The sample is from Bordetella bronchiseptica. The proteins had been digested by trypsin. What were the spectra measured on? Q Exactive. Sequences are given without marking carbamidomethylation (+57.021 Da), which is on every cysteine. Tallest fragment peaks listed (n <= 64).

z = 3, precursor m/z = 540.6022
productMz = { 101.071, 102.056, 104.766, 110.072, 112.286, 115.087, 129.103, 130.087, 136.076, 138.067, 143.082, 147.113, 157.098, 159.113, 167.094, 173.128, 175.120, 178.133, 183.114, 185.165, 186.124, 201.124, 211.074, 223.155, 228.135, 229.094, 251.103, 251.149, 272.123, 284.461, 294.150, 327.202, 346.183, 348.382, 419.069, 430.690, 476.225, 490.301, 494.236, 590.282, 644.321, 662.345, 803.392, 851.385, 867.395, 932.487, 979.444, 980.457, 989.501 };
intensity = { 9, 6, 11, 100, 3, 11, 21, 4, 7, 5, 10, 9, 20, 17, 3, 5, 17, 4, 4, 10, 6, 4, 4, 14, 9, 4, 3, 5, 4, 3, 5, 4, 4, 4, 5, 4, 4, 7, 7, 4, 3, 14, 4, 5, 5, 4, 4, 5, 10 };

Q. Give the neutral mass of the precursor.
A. Using (m/z − 1.00728) × 3, the mass is 1618.785 Da.

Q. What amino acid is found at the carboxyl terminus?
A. Arginine, i.e. R.

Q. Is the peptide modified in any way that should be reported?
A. The answer is no.

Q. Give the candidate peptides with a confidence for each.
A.
* HIDQHGGNVGDTTIR - 0.99

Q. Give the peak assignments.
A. 175.120 y1, 490.301 y4, 662.345 y6, 932.487 y9, 989.501 y10, 251.149 b2, 494.236 b4, 186.124 y3-H2O++, 476.225 b4-H2O, 223.155 a2, 129.103 internal-VG-CO, 157.098 internal-VG, 229.094 internal-GGN, 272.123 internal-VGD, 101.071 Q immonium, 110.072 H immonium

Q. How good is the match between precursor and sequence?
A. The theoretical value, m/z 540.6010, yields a relative error of +2.2 ppm.

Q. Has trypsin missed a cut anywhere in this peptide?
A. It has none.

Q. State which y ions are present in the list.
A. y1, y4, y6, y9 and y10.